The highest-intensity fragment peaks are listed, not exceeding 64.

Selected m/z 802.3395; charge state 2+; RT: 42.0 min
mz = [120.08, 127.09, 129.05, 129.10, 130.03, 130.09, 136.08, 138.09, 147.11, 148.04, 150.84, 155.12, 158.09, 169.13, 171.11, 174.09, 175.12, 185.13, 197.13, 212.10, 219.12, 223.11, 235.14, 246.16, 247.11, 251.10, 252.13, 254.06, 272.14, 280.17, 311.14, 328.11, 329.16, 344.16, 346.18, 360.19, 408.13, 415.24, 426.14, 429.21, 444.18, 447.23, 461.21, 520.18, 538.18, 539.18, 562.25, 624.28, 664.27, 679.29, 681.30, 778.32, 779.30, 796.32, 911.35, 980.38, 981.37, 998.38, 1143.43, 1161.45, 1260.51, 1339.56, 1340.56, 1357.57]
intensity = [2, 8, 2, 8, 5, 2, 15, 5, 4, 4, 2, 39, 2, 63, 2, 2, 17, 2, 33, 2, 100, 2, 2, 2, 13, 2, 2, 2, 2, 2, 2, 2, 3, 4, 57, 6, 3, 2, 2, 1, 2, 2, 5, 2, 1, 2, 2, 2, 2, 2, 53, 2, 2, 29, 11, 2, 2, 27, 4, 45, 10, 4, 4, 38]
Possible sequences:
  M[+15.9949]VPVYSDDGYDGNR | 0.99
Calculated mass: 1602.6620 Da; Precursor error: +1.5 ppm; Intensity explained: 83%; Bond coverage: 11 of 13; Neutral mass: 1602.664 Da
Peak annotations: 136.08 (imm. Y); 158.09 (y1-NH3); 169.13 (int VP-CO); 175.12 (y1); 197.13 (int VP); 219.12 (a2); 223.11 (int YS-CO); 247.11 (b2); 251.10 (int YS); 272.14 (y2-NH3); 280.17 (b3-CH4SO); 329.16 (y3-NH3); 344.16 (b3); 346.18 (y3); 360.19 (int PVY); 444.18 (y4-NH3); 447.23 (int PVYS); 461.21 (y4); 562.25 (int PVYSD); 624.28 (y5); 664.27 (y6-NH3); 679.29 (y12^2); 681.30 (y6); 778.32 (y7-H2O); 779.30 (y7-NH3); 796.32 (y7); 911.35 (y8); 980.38 (y9-H2O); 998.38 (y9); 1143.43 (y10-H2O); 1161.45 (y10); 1260.51 (y11); 1339.56 (y12-H2O); 1340.56 (y12-H2O iso1); 1357.57 (y12)

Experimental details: Organism of origin: Treponema denticola ATCC 35405. The sample: strain: ATCC 35405. The peptides result from digestion with trypsin. Instrument: Q Exactive; fragmentation: HCD.